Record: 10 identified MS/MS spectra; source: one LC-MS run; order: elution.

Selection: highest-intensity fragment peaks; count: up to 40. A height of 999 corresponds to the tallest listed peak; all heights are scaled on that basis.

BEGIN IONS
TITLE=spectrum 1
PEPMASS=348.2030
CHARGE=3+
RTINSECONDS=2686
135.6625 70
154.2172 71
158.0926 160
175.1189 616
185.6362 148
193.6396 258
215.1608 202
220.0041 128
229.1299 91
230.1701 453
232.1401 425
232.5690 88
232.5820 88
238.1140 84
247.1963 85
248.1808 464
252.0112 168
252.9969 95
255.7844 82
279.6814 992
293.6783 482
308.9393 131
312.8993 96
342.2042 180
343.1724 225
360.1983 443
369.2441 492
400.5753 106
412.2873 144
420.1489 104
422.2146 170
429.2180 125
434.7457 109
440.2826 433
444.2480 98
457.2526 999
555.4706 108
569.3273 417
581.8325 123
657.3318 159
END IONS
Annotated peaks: 457.25 (y4); 175.12 (y1); 293.68 (b3++); 230.17 (intact tag); 360.20 (y3); 440.28 (b2-NH3); 232.14 (y2); 569.33 (b3-NH3); 193.64 (b1++); 343.17 (y3-NH3); 342.20 (b4++); 158.09 (y1-NH3); 657.33 (y6); 434.75 (b6++); 229.13 (y4++)
Rank 1: (+229.16)-RAEPQGR
Confidence in the match: 0.98
Alternatives: none close
Modifications: a TMT 6/10/11-plex tag on the N-terminus | Formula: C40[13C]4H76N15[15N]O13 | Error: -1.0 ppm | Explained intensity: 55% | Protein's organism: Homo sapiens

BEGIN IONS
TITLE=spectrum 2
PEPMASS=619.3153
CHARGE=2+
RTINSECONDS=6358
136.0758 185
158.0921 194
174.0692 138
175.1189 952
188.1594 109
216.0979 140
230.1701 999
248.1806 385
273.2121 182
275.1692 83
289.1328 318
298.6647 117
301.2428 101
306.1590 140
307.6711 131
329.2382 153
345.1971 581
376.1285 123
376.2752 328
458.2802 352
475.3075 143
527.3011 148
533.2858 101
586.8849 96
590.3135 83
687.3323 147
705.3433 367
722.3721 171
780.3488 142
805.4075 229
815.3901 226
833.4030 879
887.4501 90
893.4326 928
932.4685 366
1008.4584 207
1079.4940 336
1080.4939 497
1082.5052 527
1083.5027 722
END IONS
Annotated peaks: 230.17 (intact tag); 175.12 (y1); 893.43 (y7); 833.40 (b5); 345.20 (b1); 705.34 (b4); 932.47 (b6); 458.28 (b2); 289.13 (y2-NH3); 805.41 (a5); 815.39 (b5-H2O); 158.09 (y1-NH3); 687.33 (b4-H2O); 780.35 (y6); 216.10 (internal SQ); 306.16 (y2); 376.13 (internal C(+57.02)SQ); 533.29 (y4); 590.31 (a3)
Rank 1: (+229.16)-DLC(+57.02)SQVMR
Confidence in the match: 0.99
Alternatives: none close
Modifications: a TMT 6/10/11-plex tag on the N-terminus and carbamidomethylation on C3 | Formula: C47[13C]4H89N14[15N]O16S2 | Error: +0.2 ppm | Explained intensity: 60% | Protein's organism: Homo sapiens

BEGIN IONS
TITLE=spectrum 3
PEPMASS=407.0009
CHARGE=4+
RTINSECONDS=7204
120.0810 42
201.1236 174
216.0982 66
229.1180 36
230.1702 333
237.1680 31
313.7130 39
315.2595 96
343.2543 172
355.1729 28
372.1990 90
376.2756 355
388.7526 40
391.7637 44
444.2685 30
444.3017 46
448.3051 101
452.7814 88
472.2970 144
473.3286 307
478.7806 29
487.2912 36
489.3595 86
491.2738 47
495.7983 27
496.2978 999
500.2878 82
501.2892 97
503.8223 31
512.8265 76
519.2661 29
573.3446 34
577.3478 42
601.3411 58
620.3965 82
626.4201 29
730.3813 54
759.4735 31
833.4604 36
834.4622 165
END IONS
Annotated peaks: 376.28 (y1); 230.17 (intact tag); 343.25 (b1); 472.30 (b2); 448.31 (y5++); 315.26 (a1); 489.36 (y2); 500.29 (b6++); 512.83 (y6++); 601.34 (b3); 730.38 (b4); 444.30 (a2); 391.76 (y4++); 577.35 (y7++); 313.71 (y3++); 573.34 (a3); 503.82 (y6-H2O++); 626.42 (y3)
Rank 1: (+229.16)-LEEEIRHLK(+229.16)
Confidence in the match: 0.99
Alternatives: none close
Modifications: a TMT 6/10/11-plex tag on the N-terminus and a TMT 6/10/11-plex tag on K9 | Formula: C67[13C]8H127N17[15N]2O20 | Error: +1.9 ppm | Explained intensity: 42% | Protein's organism: Homo sapiens

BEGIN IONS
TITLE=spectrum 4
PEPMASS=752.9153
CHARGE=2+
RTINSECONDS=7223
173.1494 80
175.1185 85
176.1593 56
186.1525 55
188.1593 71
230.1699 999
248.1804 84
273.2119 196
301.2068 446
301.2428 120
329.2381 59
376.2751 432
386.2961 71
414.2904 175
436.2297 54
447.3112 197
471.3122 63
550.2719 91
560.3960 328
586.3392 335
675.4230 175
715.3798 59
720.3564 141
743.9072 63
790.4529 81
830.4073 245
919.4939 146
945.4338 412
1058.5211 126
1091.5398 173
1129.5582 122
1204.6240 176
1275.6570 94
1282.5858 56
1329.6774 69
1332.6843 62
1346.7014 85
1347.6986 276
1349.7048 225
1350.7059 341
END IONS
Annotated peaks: 230.17 (intact tag); 301.21 (b1); 376.28 (y1); 945.43 (b7); 586.34 (b4); 560.40 (y3); 830.41 (b6); 447.31 (y2); 273.21 (a1); 1204.62 (y9); 675.42 (y4); 414.29 (b2); 1091.54 (y8); 919.49 (y6); 1058.52 (b8); 1129.56 (b9); 790.45 (y5); 386.30 (a2); 743.91 (precursor-H2O++); 471.31 (b3); 715.38 (b5)
Rank 1: (+229.16)-ALGDEDDLAK(+229.16)
Confidence in the match: 0.99
Alternatives: none close
Modifications: a TMT 6/10/11-plex tag on the N-terminus and a TMT 6/10/11-plex tag on K10 | Formula: C59[13C]8H111N13[15N]2O23 | Error: -1.7 ppm | Explained intensity: 70% | Protein's organism: Homo sapiens

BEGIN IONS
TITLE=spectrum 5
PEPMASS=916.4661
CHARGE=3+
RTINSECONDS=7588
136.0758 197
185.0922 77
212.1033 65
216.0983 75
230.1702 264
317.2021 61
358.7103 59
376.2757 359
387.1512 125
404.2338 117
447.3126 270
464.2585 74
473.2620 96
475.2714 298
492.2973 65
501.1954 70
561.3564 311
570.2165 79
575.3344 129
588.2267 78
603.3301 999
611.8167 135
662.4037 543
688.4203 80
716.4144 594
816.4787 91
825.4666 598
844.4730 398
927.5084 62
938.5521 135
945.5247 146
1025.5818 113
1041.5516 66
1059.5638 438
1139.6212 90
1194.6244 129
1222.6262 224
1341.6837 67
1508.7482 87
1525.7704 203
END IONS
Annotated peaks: 603.33 (b4); 825.47 (y5); 716.41 (b5); 662.40 (y4); 1059.56 (b8); 844.47 (b6); 376.28 (y1); 561.36 (y3); 475.27 (b3); 447.31 (y2); 230.17 (intact tag); 1222.63 (b9); 1525.77 (y12); 136.08 (Imm-Y); 945.52 (b7); 938.55 (y6); 575.33 (a4); 1194.62 (a9); 387.15 (internal PSSD); 404.23 (b2); 1025.58 (y7); 816.48 (a6); 1139.62 (y8); 1508.75 (y12-NH3); 688.42 (a5); 588.23 (internal PSSDNS); 185.09 (internal PS); 216.10 (internal TN); 501.20 (internal PSSDN); 1341.68 (y10); 1041.55 (b8-H2O); 927.51 (b7-H2O); 317.20 (b1)
Rank 1: (+229.16)-SSAQLQTNYPSSDNSLYTNAK(+229.16)
Confidence in the match: 0.99
Alternatives: none close
Modifications: a TMT 6/10/11-plex tag on the N-terminus and a TMT 6/10/11-plex tag on K21 | Formula: C112[13C]8H189N29[15N]2O42 | Error: -1.8 ppm | Explained intensity: 93% | Protein's organism: Homo sapiens

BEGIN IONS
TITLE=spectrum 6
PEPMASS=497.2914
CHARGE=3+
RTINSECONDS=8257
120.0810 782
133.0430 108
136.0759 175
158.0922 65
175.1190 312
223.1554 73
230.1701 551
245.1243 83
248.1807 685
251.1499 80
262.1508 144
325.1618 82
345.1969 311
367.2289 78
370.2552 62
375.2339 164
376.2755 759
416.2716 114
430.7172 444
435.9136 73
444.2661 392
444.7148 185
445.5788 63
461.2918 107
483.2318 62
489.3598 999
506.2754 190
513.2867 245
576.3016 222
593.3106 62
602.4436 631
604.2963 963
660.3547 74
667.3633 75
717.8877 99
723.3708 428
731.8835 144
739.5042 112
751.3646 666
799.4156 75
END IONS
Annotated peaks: 489.36 (y2); 604.30 (b3); 120.08 (Imm-F); 376.28 (y1); 751.36 (b4); 602.44 (y3); 230.17 (intact tag); 723.37 (a4); 444.27 (b2); 345.20 (b1); 576.30 (a3); 444.71 (b5++); 416.27 (a2); 739.50 (y4); 133.04 (Imm-C(cam)); 251.15 (internal HL); 223.16 (internal HL-CO); 370.26 (y4++)
Rank 1: (+229.16)-DVC(+57.02)FHLLK(+229.16)
Confidence in the match: 0.99
Alternatives: none close
Modifications: a TMT 6/10/11-plex tag on the N-terminus, carbamidomethylation on C3 and a TMT 6/10/11-plex tag on K8 | Formula: C63[13C]8H114N14[15N]2O16S | Error: -0.3 ppm | Explained intensity: 68% | Protein's organism: Homo sapiens

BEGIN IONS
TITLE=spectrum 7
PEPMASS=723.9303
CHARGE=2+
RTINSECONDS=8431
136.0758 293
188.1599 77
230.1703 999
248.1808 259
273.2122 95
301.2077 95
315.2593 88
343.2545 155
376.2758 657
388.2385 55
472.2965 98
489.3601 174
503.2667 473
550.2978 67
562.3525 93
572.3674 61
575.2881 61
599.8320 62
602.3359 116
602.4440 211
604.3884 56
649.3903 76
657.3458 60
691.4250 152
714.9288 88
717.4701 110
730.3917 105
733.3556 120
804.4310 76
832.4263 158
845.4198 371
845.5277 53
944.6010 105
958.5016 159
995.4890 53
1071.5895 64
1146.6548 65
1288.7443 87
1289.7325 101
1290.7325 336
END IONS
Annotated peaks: 230.17 (intact tag); 376.28 (y1); 503.27 (b3); 845.42 (b6); 602.44 (y3); 489.36 (y2); 958.50 (b7); 602.34 (b4); 717.47 (y4); 944.60 (y6); 730.39 (b5); 301.21 (b1); 273.21 (a1); 714.93 (precursor-H2O++); 1146.65 (y8); 1071.59 (b8); 388.24 (b2); 845.53 (y5)
Rank 1: (+229.16)-ASDVQDLLK(+229.16)
Confidence in the match: 0.99
Alternatives: none close
Modifications: a TMT 6/10/11-plex tag on the N-terminus and a TMT 6/10/11-plex tag on K9 | Formula: C58[13C]8H113N13[15N]2O20 | Error: -2.4 ppm | Explained intensity: 61% | Protein's organism: Homo sapiens

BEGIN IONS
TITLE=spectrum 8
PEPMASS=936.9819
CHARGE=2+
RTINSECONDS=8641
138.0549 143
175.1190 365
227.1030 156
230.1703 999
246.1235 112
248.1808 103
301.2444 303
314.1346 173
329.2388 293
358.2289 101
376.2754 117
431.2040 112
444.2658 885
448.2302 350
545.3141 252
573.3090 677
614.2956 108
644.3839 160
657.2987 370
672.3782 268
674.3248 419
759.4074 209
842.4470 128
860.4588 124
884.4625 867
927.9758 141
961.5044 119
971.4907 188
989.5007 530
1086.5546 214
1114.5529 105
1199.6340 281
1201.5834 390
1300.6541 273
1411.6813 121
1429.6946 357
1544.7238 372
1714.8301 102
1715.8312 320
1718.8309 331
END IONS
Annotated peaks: 230.17 (intact tag); 444.27 (b2); 884.46 (y7); 573.31 (b3); 989.50 (b7); 674.32 (y5); 1201.58 (y10); 1544.72 (y13); 657.30 (y5-NH3); 175.12 (y1); 1429.69 (y12); 448.23 (y3); 301.24 (a1); 329.24 (b1); 1199.63 (b9); 1300.65 (y11); 672.38 (b4); 545.31 (a3); 1086.55 (b8); 759.41 (b5); 971.49 (b7-H2O); 314.13 (internal PES); 644.38 (a4); 227.10 (internal EP); 927.98 (precursor-H2O++); 842.45 (b6-H2O); 860.46 (b6); 1411.68 (y12-H2O); 961.50 (a7); 431.20 (y3-NH3); 1114.55 (y9)
Rank 1: (+229.16)-VDEVSTEPIPESWR
Confidence in the match: 0.99
Alternatives: none close
Modifications: a TMT 6/10/11-plex tag on the N-terminus | Formula: C80[13C]4H130N19[15N]O28 | Error: +1.3 ppm | Explained intensity: 88% | Protein's organism: Homo sapiens

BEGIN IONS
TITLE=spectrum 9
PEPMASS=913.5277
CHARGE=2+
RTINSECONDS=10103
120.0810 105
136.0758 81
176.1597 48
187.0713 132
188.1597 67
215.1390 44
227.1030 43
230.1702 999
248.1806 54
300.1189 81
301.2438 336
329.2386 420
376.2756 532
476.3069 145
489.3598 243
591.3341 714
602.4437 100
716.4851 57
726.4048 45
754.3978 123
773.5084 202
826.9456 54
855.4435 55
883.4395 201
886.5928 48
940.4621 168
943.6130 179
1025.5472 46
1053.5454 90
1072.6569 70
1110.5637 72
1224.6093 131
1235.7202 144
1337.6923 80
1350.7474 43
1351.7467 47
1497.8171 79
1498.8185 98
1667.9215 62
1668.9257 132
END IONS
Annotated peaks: 230.17 (intact tag); 591.33 (b3); 376.28 (y1); 329.24 (b1); 301.24 (a1); 489.36 (y2); 773.51 (y5); 883.44 (b5); 943.61 (y7); 940.46 (b6); 476.31 (b2); 1235.72 (y9); 187.07 (internal EG); 1224.61 (b9); 754.40 (b4); 120.08 (Imm-F); 602.44 (y3); 1498.82 (y11 iso1); 1053.55 (b7); 136.08 (Imm-Y); 1337.69 (b10); 1497.82 (y11); 1110.56 (b8); 1072.66 (y8); 716.49 (y4); 855.44 (a5); 886.59 (y6); 1351.75 (y10 iso1); 1025.55 (a7); 726.40 (a4); 1350.75 (y10)
Rank 1: (+229.16)-VFDYEGLGNLLK(+229.16)
Confidence in the match: 0.99
Alternatives: none close
Modifications: a TMT 6/10/11-plex tag on the N-terminus and a TMT 6/10/11-plex tag on K12 | Formula: C80[13C]8H138N16[15N]2O23 | Error: +0.9 ppm | Explained intensity: 91% | Protein's organism: Homo sapiens

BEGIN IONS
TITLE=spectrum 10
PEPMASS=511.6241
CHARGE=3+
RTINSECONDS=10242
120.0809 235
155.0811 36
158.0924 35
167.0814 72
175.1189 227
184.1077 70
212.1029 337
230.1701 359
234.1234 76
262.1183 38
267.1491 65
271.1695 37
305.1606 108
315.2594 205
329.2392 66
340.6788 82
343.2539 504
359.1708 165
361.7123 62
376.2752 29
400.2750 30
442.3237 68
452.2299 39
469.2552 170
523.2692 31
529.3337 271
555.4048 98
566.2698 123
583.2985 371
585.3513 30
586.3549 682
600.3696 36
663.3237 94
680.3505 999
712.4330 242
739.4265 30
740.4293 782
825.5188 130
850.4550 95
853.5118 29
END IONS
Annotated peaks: 680.35 (y5); 740.43 (b5); 586.35 (b3); 343.25 (b1); 583.30 (y4); 230.17 (intact tag); 212.10 (internal PN); 529.33 (b2); 712.43 (a5); 120.08 (Imm-F); 175.12 (y1); 315.26 (a1); 469.26 (y3); 359.17 (internal PNF); 825.52 (a6); 566.27 (y4-NH3); 305.16 (y2-NH3); 850.46 (y7); 663.32 (y5-NH3); 340.68 (y5++); 234.12 (internal NF-CO); 184.11 (internal PN-CO); 452.23 (y3-NH3); 262.12 (internal NF); 155.08 (internal GP); 158.09 (y1-NH3); 853.51 (b6)
Rank 1: (+229.16)-LWGPGLPNFFR
Confidence in the match: 0.99
Alternatives: none close
Modifications: a TMT 6/10/11-plex tag on the N-terminus | Formula: C73[13C]4H110N17[15N]O15 | Error: +0.1 ppm | Explained intensity: 91% | Protein's organism: Homo sapiens

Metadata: The biological source of the sample is Homo sapiens. The sample: material: lung tissue; clinical group: never-smoker lung adenocarcinoma without EGFR or ALK alteration; extract: tryptic peptides, high-pH reversed-phase fraction, global proteome; fraction: 10. The digestion used trypsin. The instrument was Q Exactive, and the fragmentation method was HCD.